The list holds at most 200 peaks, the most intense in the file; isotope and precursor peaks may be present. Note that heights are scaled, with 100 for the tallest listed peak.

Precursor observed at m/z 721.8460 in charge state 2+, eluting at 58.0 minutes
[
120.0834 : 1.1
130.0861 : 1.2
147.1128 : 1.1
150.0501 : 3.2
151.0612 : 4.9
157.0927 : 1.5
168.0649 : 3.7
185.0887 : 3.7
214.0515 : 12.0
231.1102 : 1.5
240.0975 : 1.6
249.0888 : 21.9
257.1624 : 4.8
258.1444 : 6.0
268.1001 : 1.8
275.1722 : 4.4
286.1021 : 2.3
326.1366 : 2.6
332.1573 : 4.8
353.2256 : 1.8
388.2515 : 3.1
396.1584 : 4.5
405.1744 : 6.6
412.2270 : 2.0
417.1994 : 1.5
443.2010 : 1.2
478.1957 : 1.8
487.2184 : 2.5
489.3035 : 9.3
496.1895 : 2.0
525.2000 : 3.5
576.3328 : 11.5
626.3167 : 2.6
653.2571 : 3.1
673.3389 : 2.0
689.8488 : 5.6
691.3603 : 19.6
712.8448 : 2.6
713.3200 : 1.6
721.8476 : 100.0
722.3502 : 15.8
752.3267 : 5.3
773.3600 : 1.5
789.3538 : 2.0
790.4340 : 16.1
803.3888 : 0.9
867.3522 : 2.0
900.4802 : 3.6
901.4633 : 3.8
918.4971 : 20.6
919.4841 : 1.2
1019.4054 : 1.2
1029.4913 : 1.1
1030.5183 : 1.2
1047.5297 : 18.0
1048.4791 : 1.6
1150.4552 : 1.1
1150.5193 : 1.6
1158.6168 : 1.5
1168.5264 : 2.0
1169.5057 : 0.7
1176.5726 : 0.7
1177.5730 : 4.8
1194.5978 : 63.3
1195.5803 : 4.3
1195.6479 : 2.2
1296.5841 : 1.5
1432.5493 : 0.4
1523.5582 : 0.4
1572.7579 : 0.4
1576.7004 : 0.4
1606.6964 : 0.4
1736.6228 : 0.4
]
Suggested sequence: TM[+15.9949]FEQVDSTLQK - 99%
Elemental formula: C61H99N15O23S | Theoretical neutral mass: 1441.6759 Da | Precursor mass error: +1.1 ppm | Intensity explained: 83% | Neutral mass: 1441.677 Da | Stretches of unproven order: T1-M2
Peaks accounted for: 721.8476 is precursor 2+, 1194.5978 is y10, 249.0888 is b2, 918.4971 is y8, 691.3603 is y6, 1047.5297 is y9, 790.4340 is y7, 722.3502 is precursor 2+ isotope, 576.3328 is y5, 489.3035 is y4, 405.1744 is int FEQ, 258.1444 is y2-NH3, 689.8488 is precursor-CH4SO 2+, 752.3267 is b6, 332.1573 is b3-CH4SO, 1177.5730 is y10-NH3, 257.1624 is y2-H2O, 396.1584 is b3, 275.1722 is y2, 901.4633 is y8-NH3, 900.4802 is y8-H2O, 525.2000 is b4, 653.2571 is b5, 388.2515 is y3, 712.8448 is precursor-H2O 2+, 867.3522 is b7, 1168.5264 is b10, 713.3200 is precursor-NH3 2+, 1150.5193 is b10-H2O, 417.1994 is int DSTL, 1296.5841 is b11, 130.0861 is y1-NH3, 1030.5183 is y9-NH3, 120.0834 is imm F, 147.1128 is y1, 1176.5726 is y10-H2O

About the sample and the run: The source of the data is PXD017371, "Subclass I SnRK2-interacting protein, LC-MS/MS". The sample material stems from Arabidopsis thaliana. Conditions of this sample: material: seedlings, GFP immunoprecipitate; extract: anti-GFP co-immunoprecipitation. Proteolytic enzyme: trypsin. Analysis was carried out on TripleTOF 5600.